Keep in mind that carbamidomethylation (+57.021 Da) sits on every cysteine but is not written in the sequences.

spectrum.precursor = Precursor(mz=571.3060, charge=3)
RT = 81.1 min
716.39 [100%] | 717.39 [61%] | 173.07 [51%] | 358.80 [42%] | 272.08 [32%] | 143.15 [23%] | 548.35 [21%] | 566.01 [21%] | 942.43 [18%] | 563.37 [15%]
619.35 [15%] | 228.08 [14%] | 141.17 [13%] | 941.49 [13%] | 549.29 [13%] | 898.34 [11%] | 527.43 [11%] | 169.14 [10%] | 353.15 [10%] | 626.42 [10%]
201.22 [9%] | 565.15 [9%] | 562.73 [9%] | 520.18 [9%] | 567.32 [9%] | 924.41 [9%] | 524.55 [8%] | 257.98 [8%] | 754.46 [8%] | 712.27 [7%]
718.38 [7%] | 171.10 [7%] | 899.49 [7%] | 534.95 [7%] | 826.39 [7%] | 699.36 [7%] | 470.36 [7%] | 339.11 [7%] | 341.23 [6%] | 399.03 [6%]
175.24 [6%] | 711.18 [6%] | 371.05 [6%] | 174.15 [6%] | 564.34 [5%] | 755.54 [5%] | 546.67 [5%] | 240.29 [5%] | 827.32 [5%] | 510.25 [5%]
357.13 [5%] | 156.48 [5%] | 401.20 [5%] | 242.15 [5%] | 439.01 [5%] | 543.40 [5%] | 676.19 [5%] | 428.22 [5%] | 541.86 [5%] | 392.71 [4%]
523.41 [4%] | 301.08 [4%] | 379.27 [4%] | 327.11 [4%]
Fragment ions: y1 +R = 175.24; y2 +P = 272.08; y3 +E = 401.20; y3++ = 201.22; y4 +F = 548.35; y5 +A = 619.35; y6 +P = 716.39; y6++ = 358.80; b2 +GL = 171.10; b4 +EQ = 428.22; b5 +V = 527.43; b6 +V = 626.42; b7 +Q = 754.46; y6-NH3 = 699.36; y8-NH3 = 941.49; b5-NH3 = 510.25; a2 = 143.15
Proposed peptides:
- GLEQVVQLEPAFEPR - 99%
Formula: C77H122N20O24 | Calculated mass: 1710.8941 Da | Explained intensity: 41% | Bond coverage: 11 of 14 | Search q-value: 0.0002

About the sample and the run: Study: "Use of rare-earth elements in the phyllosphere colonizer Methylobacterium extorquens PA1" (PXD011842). Species sampled: Methylorubrum extorquens PA1. Experimental condition: strain: PA1; material: bacterial cells; setting: in planta (Arabidopsis thaliana phyllosphere). Proteins were digested with trypsin. Spectra from Orbitrap Fusion, fragmentation method HCD. Fragment masses are of low resolution, good to about 0.5 m/z.